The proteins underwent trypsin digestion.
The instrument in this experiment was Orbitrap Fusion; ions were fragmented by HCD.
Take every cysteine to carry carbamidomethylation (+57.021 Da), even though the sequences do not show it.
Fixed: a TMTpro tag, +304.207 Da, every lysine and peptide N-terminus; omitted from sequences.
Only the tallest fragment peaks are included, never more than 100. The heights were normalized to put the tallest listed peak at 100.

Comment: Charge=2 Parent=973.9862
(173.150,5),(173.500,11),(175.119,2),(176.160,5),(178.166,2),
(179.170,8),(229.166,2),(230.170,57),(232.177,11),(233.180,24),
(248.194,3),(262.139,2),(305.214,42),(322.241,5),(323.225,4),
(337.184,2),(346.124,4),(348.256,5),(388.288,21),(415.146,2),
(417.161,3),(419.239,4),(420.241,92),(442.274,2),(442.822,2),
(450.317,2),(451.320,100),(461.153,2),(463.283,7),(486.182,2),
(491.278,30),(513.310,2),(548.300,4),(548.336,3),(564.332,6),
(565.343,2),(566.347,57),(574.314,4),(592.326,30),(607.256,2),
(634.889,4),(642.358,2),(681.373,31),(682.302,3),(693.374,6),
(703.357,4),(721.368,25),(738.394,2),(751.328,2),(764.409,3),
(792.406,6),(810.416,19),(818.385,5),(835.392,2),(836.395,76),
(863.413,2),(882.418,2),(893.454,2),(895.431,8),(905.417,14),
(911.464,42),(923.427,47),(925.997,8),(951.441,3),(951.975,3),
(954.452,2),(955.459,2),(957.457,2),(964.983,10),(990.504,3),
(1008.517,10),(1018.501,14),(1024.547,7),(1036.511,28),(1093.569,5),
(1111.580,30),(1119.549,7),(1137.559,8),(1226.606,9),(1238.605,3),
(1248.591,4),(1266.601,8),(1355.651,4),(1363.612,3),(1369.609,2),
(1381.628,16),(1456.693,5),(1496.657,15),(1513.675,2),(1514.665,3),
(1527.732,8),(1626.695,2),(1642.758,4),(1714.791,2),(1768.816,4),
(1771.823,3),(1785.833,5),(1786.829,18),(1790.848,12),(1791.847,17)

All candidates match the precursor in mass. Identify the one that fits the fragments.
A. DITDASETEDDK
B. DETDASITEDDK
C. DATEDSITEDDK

Answer C: DATEDSITEDDK.

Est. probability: 99%
Explained peaks:
- 451.320: y(1)
- 420.241: b(1)
- 836.395: b(5)
- 566.347: y(2)
- 923.427: b(6)
- 911.464: y(5)
- 305.214: cleaved tag
- 681.373: y(3)
- 1111.580: y(7)
- 592.326: b(3)
- 491.278: b(2)
- 1036.511: b(7)
- 721.368: b(4)
- 810.416: y(4)
- 1381.628: b(10)
- 1496.657: b(11)
- 905.417: b(6)-H2O
- 1018.501: b(7)-H2O
- 1008.517: a(7)
- 964.983: prec-H2O++
- 1226.606: y(8)
- 1266.601: b(9)
- 895.431: a(6)
- 1527.732: y(11)
- 1137.559: b(8)
- 1024.547: y(6)
- 463.283: a(2)
- 1119.549: b(8)-H2O
- 693.374: a(4)
- 564.332: a(3)
- 792.406: y(4)-H2O
- 818.385: b(5)-H2O
- 1456.693: y(10)
- 1093.569: y(7)-H2O
- 346.124: TED internal
- 703.357: b(4)-H2O
- 1355.651: y(9)
- 574.314: b(3)-H2O
- 1248.591: b(9)-H2O
- 548.336: y(2)-H2O
- 1238.605: a(9)
- 1363.612: b(10)-H2O
- 417.161: ATED internal
- 461.153: TEDD internal
- 893.454: y(5)-H2O